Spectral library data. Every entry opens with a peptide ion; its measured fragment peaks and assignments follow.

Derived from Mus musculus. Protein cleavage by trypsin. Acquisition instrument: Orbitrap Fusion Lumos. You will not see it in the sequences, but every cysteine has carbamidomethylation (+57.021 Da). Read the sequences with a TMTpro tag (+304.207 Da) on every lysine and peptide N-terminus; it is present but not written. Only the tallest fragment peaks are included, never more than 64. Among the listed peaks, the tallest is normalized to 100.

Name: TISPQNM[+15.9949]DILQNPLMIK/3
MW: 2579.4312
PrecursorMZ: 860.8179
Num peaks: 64
110.0709 12
120.0804 12
136.0753 10
159.0912 10
167.0810 5
173.1280 8 int(IS-CO)
175.1184 12
181.0602 5
183.1486 12 int(PL-CO)
201.1227 8 int(IS)
211.1436 14 int(PL)
226.1180 12 int(PQ)
230.1696 24
232.1762 6
243.1080 5 int(QN)
262.0850 6 int(NM[+15.9949])
263.0688 6 int(M[+15.9949]D)
305.2137 23 cleaved tag
323.2241 12
325.1863 6 int(NPL)
340.1608 6 int(PQN)
342.1836 6 int(PLM)
377.1116 13 int(NM[+15.9949]D)
388.2870 13
402.7236 5
404.2821 10
406.2611 24 b1
418.2974 13
451.3188 71 y1
461.3026 7
467.2446 8
519.3088 8
519.3450 34 b2
546.3556 10
548.3706 6
564.4026 34 y2
578.3816 6 a3
585.1955 9
588.3658 17 b3-H2O
602.2220 21 int(PQNM[+15.9949]D)
606.3766 100 b3
632.3825 7
675.3989 5
689.2537 6
695.4427 31 y3
703.4279 9 b4
705.3870 8
804.4409 10
808.5268 8 y4
831.4869 32 b5
905.5782 37 y5
933.4809 14
945.5286 11 b6
970.5693 10
1004.5188 6
1019.6204 5 y6
1092.5645 9 b7
1133.5593 6
1143.5931 10 b8-CH4SO
1190.5782 15
1207.5898 14 b8
1320.6755 5 b9
1564.8405 9
1720.9668 13
Estimated confidence: confident